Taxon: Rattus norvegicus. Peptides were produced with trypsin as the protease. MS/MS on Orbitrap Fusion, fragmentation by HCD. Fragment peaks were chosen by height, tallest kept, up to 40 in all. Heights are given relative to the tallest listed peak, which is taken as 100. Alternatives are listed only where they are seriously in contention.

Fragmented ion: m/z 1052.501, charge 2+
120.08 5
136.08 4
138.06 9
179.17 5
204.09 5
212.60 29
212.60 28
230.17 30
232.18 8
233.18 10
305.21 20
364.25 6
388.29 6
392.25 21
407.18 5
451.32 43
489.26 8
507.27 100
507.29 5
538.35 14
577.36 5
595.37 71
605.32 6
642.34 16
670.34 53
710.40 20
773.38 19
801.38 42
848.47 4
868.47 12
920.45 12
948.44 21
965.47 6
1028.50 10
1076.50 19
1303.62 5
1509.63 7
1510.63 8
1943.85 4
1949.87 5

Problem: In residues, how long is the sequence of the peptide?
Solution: The peptide is 13 residues long.

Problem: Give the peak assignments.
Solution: y1 +K(+304.21) 451.32, y2 +S 538.35, y3 +G 595.37, y4 +D 710.40, y6 +SA 868.47, y7 +C(+57.02) 1028.50, y9 +FQ 1303.62, b1 +(+304.21)-S 392.25, b2 +D 507.27, b3 +Y 670.34, b4 +M 801.38, b5 +F 948.44, b6 +Q 1076.50, b10 1509.63, y3-18 577.36, b2-18 489.26, a1 364.25, a3 642.34, a4 773.38, a5 920.45, internal MFQ 407.18, immonium F 120.08, immonium Y 136.08, whole tag 305.21, b10+i 1510.63

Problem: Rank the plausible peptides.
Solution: (+304.21)-SDYMFQC(+57.02)SADGSK(+304.21)
Estimated probability: 0.99

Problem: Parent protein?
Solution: Glutathione synthetase (Gss, P46413), residues 126 to 138.

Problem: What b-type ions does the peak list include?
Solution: b1, b2, b3, b4, b5, b6 and b10.

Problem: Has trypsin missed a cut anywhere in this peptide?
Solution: Missed cleavages: none.

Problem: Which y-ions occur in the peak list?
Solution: y1, y2, y3, y4, y6, y7 and y9.